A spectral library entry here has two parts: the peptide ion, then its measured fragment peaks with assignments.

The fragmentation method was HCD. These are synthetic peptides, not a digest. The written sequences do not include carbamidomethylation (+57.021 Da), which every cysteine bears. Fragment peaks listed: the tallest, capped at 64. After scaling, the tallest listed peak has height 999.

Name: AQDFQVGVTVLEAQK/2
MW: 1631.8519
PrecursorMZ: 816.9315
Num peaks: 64
147.112 50 y1
183.076 57 b2-NH3
200.102 174 b2
275.170 43 y2
298.104 18 b3-NH3
315.129 199 b3
346.208 99 y3
391.160 67 QDF internal
429.198 28
434.202 75 a4
462.195 129 b4
475.250 121 y4
479.224 37
490.230 48 DFQV internal
525.231 19
542.279 41
561.265 55
573.227 36 b5-NH3
578.296 24
588.334 134 y5
590.256 185 b5
601.260 21
618.283 20
628.338 24
638.336 22
644.300 26
646.319 18
655.371 23
659.869 29 y12++
661.328 35 a6
671.316 31 b6-H2O
672.296 61 b6-NH3
687.401 65 y6
689.323 362 b6
717.380 30 y13++
723.372 19
735.354 19
746.346 52 b7
781.415 29 y14++
788.450 363 y7
799.413 38
807.928 104 p-H2O++
808.418 168 p-NH3++
808.909 33
828.396 26
845.413 157 b8
850.379 33
887.516 94 y8
928.446 20 b9-H2O
944.538 999 y9
946.455 35 b9
979.416 60
1027.514 26 b10-H2O
1043.607 424 y10
1045.521 41 b10
1092.501 81
1154.642 29 y11-NH3
1158.612 39 b11
1171.664 236 y11
1205.583 19
1287.655 36 b12
1318.732 97 y12
1433.758 230 y13
1486.751 24 b14
Probability correct: 99%

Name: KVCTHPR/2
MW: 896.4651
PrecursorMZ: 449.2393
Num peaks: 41
101.107 32 a1
110.071 159 imm(H)
112.076 30
112.086 86 imm(R-NH3)
114.091 25
116.070 26
120.081 318
129.102 999
130.065 34
130.086 158
130.167 30
136.075 131
141.100 59
147.112 173
147.414 158
147.428 122
158.092 65 y1-NH3
159.091 59
175.119 267 y1
183.148 125
197.127 33
199.179 93
225.115 60
231.959 50
235.118 101
249.163 59
255.144 69 y2-NH3
272.127 200
272.170 172 y2
320.651 105
363.187 59
368.107 65
406.186 117
466.967 65
467.840 230
477.258 70
510.279 144 y4
543.243 104
640.294 301
670.309 373 y5
769.374 280 y6
Probability correct: 99%